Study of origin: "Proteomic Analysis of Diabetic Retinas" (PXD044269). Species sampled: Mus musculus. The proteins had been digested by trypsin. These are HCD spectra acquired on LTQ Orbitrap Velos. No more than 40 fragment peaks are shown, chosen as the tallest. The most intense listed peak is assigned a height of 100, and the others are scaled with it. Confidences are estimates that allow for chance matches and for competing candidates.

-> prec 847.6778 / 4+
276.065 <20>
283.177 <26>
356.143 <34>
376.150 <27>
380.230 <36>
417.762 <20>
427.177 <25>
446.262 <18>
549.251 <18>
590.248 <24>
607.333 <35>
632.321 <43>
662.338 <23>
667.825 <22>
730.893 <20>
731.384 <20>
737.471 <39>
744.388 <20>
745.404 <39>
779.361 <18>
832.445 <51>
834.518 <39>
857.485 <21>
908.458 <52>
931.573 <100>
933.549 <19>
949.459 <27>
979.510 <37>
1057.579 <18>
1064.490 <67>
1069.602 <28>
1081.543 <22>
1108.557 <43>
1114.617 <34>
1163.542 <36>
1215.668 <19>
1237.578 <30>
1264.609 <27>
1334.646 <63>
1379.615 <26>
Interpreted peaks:
mz,ion
376.150,b3
607.333,y5
832.445,y7
Peptide call: M(ox)DLEKPNYIVPDYM(ox)PVVYDKLPQPPTHR (prob. 60%)